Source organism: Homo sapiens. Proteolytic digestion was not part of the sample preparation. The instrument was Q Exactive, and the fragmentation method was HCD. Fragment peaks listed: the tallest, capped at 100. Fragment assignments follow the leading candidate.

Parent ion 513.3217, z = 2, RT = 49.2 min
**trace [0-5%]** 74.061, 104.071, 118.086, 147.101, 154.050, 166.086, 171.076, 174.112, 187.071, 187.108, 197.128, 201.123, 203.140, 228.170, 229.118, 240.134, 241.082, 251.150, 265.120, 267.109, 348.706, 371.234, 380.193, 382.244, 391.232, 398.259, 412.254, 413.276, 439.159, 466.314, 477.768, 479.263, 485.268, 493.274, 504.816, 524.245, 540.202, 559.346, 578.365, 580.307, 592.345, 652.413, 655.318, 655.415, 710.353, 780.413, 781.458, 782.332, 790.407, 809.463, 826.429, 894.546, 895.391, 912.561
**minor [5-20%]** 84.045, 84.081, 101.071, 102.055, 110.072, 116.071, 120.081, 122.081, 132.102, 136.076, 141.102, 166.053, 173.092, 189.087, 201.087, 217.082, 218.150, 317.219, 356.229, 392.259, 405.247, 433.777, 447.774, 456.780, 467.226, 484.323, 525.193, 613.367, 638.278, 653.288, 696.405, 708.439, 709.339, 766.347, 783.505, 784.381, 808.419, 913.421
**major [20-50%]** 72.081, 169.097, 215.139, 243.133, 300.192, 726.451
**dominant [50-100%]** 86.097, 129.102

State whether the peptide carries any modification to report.
No modification to report.

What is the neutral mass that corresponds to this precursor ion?
A neutral mass of 1024.629 Da follows from (m/z − 1.00728) × 2.

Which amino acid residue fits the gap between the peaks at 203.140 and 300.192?
The residue matching the gap of 97.052 is proline (P), residue mass 97.053.

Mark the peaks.
86.097 imm L/I; 300.192 y3; 215.139 a2; 243.133 b2; 726.451 b6; 169.097 internal PA; 132.102 y1; 84.081 imm K-NH3; 392.259 y7++; 447.774 b8++; 102.055 imm E; 783.505 y7; 456.780 y8++; 613.367 b5; 484.323 internal KNKI; 708.439 b6-H2O; 356.229 internal NKI; 84.045 imm E-H2O; 141.102 internal PA-CO; 203.140 y2; 413.276 y4; 655.415 y6; 485.268 b4; 912.561 y8; 412.254 b7++; 894.546 b8; 371.234 b3

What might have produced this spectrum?
LEKNKIPAL
Probability correct: 99%
Further peaks fit a co-eluting peptide: IEESGEHII, charge 2, m/z 513.76; its peaks: 382.244 y3; 782.332 b7; 784.381 y7; 913.421 y8